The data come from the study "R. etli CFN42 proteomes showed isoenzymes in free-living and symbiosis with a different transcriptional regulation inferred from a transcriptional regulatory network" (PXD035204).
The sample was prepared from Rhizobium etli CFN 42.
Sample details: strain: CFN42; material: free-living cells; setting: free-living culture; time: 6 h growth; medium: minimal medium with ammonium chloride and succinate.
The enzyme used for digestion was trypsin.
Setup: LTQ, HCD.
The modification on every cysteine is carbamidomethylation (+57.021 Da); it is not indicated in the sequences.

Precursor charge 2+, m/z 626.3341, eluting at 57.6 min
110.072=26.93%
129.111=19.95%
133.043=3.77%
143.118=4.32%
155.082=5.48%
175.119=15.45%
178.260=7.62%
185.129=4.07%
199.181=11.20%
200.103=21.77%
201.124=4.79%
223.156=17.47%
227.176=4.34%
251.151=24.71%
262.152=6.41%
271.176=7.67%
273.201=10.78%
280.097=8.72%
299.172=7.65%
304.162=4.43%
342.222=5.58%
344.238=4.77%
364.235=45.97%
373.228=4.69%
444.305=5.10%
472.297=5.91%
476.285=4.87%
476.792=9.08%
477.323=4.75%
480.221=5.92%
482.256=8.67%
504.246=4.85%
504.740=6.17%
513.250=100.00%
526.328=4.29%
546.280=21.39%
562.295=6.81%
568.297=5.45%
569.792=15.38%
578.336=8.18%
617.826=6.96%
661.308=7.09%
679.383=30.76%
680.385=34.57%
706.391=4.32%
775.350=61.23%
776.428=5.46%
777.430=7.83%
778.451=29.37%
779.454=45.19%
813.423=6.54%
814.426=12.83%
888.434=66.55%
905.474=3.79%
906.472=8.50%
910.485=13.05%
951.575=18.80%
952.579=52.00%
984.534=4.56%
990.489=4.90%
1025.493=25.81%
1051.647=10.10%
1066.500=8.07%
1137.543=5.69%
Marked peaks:
* 175.12 = y1 +R
* 262.15 = y2 +S
* 546.28 = y4 +FH
* 661.31 = y5 +D
* 775.35 = y6 +N
* 888.43 = y7 +I
* 1025.49 = y8 +H
* 513.25 = y8²⁺
* 569.79 = y9²⁺ +L
* 227.18 = b2 +IL
* 364.24 = b3 +H
* 477.32 = b4 +I
* 706.39 = b6 +ND
* 504.25 = y8-H2O²⁺
* 504.74 = y8-NH3²⁺
* 199.18 = a2
* 617.83 = p-NH3²⁺
* 223.16 = internal LH-CO
* 251.15 = internal LH
* 480.22 = internal HIND
* 110.07 = imm. H
Best match: ILHINDFHSR (prob. 99%)
Modified residues: none | Molecular formula: C56H86N18O15 | Calculated monoisotopic mass: 1250.6520 Da | Error: +1.3 ppm | Intensity explained: 50% | Bond coverage: 8 of 9 | Taxon: Rhizobium etli | Measured neutral mass: 1250.654 Da | Cleavage: one end was not made by the enzyme